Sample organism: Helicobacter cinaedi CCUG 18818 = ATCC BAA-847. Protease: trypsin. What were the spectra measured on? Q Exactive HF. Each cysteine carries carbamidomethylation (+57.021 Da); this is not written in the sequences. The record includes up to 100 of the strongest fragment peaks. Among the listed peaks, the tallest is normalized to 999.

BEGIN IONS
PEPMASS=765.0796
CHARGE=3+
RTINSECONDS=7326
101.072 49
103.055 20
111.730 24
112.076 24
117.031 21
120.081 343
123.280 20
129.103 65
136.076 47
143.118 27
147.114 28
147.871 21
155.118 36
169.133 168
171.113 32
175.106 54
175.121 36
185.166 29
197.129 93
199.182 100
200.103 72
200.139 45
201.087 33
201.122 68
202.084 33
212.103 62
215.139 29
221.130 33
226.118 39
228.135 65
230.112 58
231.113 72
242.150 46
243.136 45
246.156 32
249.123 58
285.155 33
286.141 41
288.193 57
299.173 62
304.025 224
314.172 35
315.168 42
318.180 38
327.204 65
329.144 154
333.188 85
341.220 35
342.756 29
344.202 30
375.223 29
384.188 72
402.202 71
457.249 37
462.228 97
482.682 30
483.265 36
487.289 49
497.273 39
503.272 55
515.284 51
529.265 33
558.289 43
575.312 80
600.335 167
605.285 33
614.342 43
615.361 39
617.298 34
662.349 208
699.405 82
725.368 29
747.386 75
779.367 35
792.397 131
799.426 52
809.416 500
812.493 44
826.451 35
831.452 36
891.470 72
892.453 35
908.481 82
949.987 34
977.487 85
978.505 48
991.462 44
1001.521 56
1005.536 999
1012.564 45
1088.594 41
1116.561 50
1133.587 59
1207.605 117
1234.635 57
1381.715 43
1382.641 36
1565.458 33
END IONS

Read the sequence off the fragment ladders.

Precursor (3+) at m/z 765.0796: neutral mass 2292.217 Da.

Stepping through the y ions from the C-terminus, beginning from water plus a proton (19.018):
y1 175.121: +156.103 = R
y2 246.156: +71.035 = A
y3 333.188: +87.032 = S
y4 462.228: +129.040 = E
y5 575.312: +113.084 = L/I
y6 662.349: +87.037 = S
y7 809.416: +147.067 = F
y8 908.481: +99.065 = V
y9 1005.536: +97.055 = P
y10 1133.587: +128.051 = Q
y11 1234.635: +101.048 = T
y12 1381.715: +147.080 = F
What remains between the final y ion and the whole peptide (MH+)? 911.51 = a stretch of undetermined residues

Series: b; read from: N-terminus; start: a proton (1.007):
b2 201.122: +200.115 = a gap that fits L/I + S, or T + V (order open)
b3 315.168: +114.046 = N
b4 402.202: +87.034 = S
b5 515.284: +113.082 = L/I
b6 614.342: +99.058 = V
b8 799.426: +185.084 = a gap that fits A + N, or G + Q (order open)

Given the precursor mass, the b ion at 799.426 and the y ion at 1381.715 break bonds that are 113.09 apart: L/I

So far the sequence reads <200.115>NSLV<185.084>LFTQPVFSLESAR, with masses in place of the unread parts. Leu and Ile weigh the same, so both are written L.

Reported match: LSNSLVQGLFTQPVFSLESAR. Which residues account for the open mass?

LS weighs 200.116, for the gap of 200.115.
QG weighs 185.080, for the gap of 185.084.
The peptide's calculated mass is 2292.211 Da.

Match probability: 99%
Fragment annotation: 101.072 (imm. Q), 120.081 (imm. F), 143.118 (GL-CO internal), 169.133 (PV-CO internal), 171.113 (GL internal), 175.121 (y1), 197.129 (PV internal), 200.139 (VQ-CO internal), 201.122 (b2), 202.084 (SN internal), 212.103 (TQ-H2O internal), 215.139 (LE-CO internal), 221.130 (FT-CO internal), 226.118 (QP internal), 228.135 (VQ internal), 230.112 (TQ internal), 231.113 (FT-H2O internal), 243.136 (LE internal), 246.156 (y2), 249.123 (FT internal), 285.155 (VQG internal), 299.173 (QGL internal), 315.168 (b3), 318.180 (GLF internal), 333.188 (y3), 341.220 (LVQ internal), 384.188 (b4-H2O), 402.202 (b4), 462.228 (y4), 487.289 (a5), 497.273 (b5-H2O), 503.272 (y9^2), 515.284 (b5), 558.289 (y5-NH3), 575.312 (y5), 614.342 (b6), 662.349 (y6), 792.397 (y7-NH3), 799.426 (b8), 809.416 (y7), 831.452 (y15-H2O^2), 891.470 (y8-NH3), 908.481 (y8), 1005.536 (y9), 1116.561 (y10-NH3), 1133.587 (y10), 1234.635 (y11), 1381.715 (y12)
Likely interfering peptide: LIQDGIGTSVDAIEAIVPQIDK (3+), giving 147.114 (y1), 375.223 (y3), 600.335 (y5), 699.405 (y6), 812.493 (y7), 1012.564 (y9)